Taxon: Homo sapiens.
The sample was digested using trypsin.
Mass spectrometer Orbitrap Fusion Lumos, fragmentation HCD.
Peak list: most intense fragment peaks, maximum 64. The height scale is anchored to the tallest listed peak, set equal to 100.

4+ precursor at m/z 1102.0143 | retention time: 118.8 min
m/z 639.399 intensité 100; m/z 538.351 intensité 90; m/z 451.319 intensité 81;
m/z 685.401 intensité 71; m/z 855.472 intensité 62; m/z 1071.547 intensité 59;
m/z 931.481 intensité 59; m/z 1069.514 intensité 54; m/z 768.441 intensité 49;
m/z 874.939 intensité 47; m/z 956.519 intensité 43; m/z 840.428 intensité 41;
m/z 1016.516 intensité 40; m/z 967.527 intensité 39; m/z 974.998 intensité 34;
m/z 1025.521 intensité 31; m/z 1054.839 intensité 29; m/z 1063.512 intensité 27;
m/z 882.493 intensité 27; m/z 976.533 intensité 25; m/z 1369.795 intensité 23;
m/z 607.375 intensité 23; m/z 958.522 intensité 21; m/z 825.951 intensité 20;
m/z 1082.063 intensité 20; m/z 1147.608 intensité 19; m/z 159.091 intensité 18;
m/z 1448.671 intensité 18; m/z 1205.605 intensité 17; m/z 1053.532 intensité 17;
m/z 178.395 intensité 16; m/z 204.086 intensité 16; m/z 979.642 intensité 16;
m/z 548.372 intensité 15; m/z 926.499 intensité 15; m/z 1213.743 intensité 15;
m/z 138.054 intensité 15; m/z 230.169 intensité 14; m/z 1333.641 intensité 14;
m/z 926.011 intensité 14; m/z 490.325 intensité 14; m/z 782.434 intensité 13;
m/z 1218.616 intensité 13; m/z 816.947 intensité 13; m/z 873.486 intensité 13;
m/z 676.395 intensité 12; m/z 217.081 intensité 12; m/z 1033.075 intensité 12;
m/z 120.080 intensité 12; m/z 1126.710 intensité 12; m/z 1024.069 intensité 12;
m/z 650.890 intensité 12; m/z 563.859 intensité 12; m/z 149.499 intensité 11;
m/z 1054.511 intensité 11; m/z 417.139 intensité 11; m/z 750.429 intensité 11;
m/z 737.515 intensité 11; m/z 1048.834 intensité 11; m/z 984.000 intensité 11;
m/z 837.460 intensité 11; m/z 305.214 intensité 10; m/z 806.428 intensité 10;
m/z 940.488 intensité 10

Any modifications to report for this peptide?
Yes, record a TMTpro tag on the N-terminus, a TMTpro tag on K1, phosphorylation on S7 and a TMTpro tag on K30.

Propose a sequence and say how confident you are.
(+304.21)-K(+304.21)LEFSSS(+79.97)PDSLSTINDWDDMDDFDTSETSK(+304.21)
Estimated confidence: high, 95%
Other contenders: (+304.21)-K(+304.21)LEFSS(+79.97)SPDSLSTINDWDDMDDFDTSETSK(+304.21) (very low, 5%)
The site of the modification is ambiguous.

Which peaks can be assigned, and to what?
451.32 = y1, 538.35 = y2, 639.40 = y3, 768.44 = y4, 855.47 = y5, 956.52 = y6, 1071.55 = y7, 1218.62 = y8, 1333.64 = y9, 1448.67 = y10, 737.52 = b1, 979.64 = b3, 490.33 = b3++, 1126.71 = b4, 563.86 = b4++, 1213.74 = b5, 607.38 = b5++, 650.89 = b6++, 840.43 = b9++, 940.49 = b11++, 984.00 = b12++, 1205.61 = b16++, 750.43 = y4-H2O, 837.46 = y5-H2O, 1053.53 = y7-H2O, 1054.51 = y7-NH3, 1369.80 = b7-H3PO4, 685.40 = b7-H3PO4++, 874.94 = b10-H2O++, 931.48 = b11-H2O++, 975.00 = b12-H2O++, 1025.52 = b13-H2O++, 1082.06 = b14-H2O++, 217.08 = int. DT, 417.14 = int. DWD, 120.08 = Imm-F, 159.09 = Imm-W, 305.21 = tag ion

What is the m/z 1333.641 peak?
The ion y9 gives the peak at m/z 1333.641; it corresponds to the last 9 residues (DFDTSETSK), charge 1+.

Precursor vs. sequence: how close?
The calculated m/z equals 1102.0157; accordingly, the error equals -1.3 ppm.